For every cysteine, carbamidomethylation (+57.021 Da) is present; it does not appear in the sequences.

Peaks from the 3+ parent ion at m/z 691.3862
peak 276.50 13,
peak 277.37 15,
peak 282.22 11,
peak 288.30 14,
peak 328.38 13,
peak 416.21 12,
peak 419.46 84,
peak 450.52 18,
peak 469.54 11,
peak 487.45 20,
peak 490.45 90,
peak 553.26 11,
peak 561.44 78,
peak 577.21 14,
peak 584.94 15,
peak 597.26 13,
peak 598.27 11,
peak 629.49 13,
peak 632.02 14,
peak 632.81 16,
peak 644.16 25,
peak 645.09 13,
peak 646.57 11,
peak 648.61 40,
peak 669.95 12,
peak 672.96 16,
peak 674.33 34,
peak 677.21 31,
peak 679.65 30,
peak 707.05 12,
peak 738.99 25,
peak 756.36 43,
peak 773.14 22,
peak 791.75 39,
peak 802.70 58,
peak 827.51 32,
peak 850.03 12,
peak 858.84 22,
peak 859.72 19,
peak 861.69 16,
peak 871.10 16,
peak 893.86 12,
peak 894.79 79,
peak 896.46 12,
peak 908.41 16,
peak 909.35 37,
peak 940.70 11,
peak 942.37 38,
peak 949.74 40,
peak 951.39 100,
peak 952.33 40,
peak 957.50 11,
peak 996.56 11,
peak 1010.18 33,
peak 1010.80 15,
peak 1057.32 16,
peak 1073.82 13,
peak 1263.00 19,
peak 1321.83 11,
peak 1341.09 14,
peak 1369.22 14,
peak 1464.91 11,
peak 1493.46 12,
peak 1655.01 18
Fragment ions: {"288.30": "y2+ +LR", "419.46": "y3+ +M", "490.45": "y4+ +A", "561.44": "y5+ +A", "1263.00": "y12+", "632.02": "y12++", "802.70": "y15++ +EVI", "894.79": "y17++ +AL", "951.39": "y18++ +L", "469.54": "b4+", "1010.80": "b9+", "756.36": "b14++", "827.51": "b16++ +AA", "942.37": "y18-H2O++", "597.26": "b11-H2O++", "1321.83": "b12-H2O+", "940.70": "b18-H2O++", "328.38": "a3+", "679.65": "y13-H2O++ or b6-H2O+", "949.74": "b18++ or y9+"}
Rank 1: [Carbamyl]-QLALEVIVTLSETAAAMLR
Certainty: fairly confident
PTMs: carbamylation on the N-terminus
Precursor mass error: +1.0 ppm
Share of listed intensity explained: 50%
Taxon: Homo sapiens
Precursor neutral mass: 2071.137 Da
Order taken from the database: A3-L4, E5-I7, V8-T9, L10-A14, L18-R19

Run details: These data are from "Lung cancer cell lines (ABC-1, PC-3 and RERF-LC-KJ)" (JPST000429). Species: Homo sapiens. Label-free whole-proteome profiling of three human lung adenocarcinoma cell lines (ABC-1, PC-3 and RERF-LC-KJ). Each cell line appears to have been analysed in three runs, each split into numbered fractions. Sample conditions: strain: PC-3; material: cells; health: lung adenocarcinoma. The digesting enzyme was trypsin. Instrument = LTQ Orbitrap; fragmentation = CID. Fragment m/z values are accurate only to about 0.5.